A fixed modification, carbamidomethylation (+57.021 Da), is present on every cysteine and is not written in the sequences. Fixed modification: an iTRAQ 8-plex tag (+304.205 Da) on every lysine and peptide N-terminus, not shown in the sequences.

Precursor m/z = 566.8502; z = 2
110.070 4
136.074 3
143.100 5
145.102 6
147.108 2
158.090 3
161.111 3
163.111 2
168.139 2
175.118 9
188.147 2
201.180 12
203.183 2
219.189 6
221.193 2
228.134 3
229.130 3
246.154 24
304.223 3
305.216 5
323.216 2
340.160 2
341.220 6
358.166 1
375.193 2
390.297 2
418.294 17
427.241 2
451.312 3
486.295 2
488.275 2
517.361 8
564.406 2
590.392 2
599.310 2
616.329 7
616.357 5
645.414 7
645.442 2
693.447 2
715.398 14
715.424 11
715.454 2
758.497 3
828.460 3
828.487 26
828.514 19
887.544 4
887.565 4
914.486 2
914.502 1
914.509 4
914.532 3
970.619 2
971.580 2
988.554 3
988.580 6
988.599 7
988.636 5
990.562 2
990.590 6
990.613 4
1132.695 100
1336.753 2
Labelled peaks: 175.118 is y1 +R, 246.154 is y2 +A, 375.193 is y3 +E, 488.275 is y4 +I, 616.329 is y5 +Q, 715.398 is y6 +V, 418.294 is b1 +I, 517.361 is b2 +V, 645.414 is b3 +Q, 758.497 is b4 +I, 887.544 is b5 +E, 158.090 is y1-NH3, 229.130 is y2-NH3, 358.166 is y3-NH3, 599.310 is y5-NH3, 390.297 is a1
Top hit: IVQIEAR 0.99
Modifications: only the fixed ones
Chemical formula: C43[13C]7H89N14[15N]O14
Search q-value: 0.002
Measured neutral mass: 1131.686 Da
Order taken from the database: none

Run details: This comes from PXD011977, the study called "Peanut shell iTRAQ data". The sample originates from Arachis hypogaea. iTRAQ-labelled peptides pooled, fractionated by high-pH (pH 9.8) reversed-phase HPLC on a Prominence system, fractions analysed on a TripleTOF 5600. Conditions of this sample: run type: fraction series; material: shell; extract: high-pH reversed-phase peptide fraction; itraq channels: mixed treatment conditions. Cleaved with trypsin. Instrument: TripleTOF 5600.